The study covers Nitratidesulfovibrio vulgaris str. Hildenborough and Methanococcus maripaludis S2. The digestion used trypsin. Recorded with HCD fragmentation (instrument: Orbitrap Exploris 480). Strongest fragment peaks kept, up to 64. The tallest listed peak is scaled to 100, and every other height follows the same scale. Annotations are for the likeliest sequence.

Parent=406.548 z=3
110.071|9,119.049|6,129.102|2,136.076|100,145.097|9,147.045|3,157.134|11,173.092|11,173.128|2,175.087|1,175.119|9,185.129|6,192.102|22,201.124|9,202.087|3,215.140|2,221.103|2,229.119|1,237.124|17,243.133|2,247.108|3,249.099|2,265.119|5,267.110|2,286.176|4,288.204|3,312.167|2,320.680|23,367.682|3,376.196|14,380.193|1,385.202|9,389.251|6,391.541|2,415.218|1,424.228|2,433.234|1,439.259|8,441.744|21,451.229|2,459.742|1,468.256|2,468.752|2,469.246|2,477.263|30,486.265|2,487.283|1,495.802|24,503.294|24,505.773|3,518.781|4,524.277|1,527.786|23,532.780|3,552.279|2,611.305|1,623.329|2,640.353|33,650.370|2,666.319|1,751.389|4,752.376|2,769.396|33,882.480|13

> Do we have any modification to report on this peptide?
No, nothing to report.

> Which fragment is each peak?
175.119 is y1 +R, 288.204 is y2 +I, 389.251 is y3 +T, 503.294 is y4 +N, 640.353 is y5 +H, 320.680 is y5^2, 769.396 is y6 +E, 385.202 is y6^2, 882.480 is y7 +L, 441.744 is y7^2, 477.263 is y8^2 +A, 527.786 is y9^2 +T, 265.119 is b2 +YT, 486.265 is y4-NH3, 623.329 is y5-NH3, 312.167 is y5-NH3^2, 751.389 is y6-H2O, 752.376 is y6-NH3, 376.196 is y6-H2O^2, 433.234 is y7-NH3^2, 468.256 is y8-H2O^2, 468.752 is y8-NH3^2, 518.781 is y9-H2O^2, 247.108 is b2-H2O, 237.124 is a2, 145.097 is int(TA-CO), 157.134 is int(AL-CO), 173.092 is int(TA), 185.129 is int(AL), 215.140 is int(TI), 243.133 is int(LE), 249.099 is int(EH-H2O), 267.110 is int(EH), 286.176 is int(TAL), 380.193 is int(LEH), 415.218 is int(TALE), 451.229 is int(ALEH), 110.071 is imm H, 136.076 is imm Y

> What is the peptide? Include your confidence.
YTALEHNTIR (99%)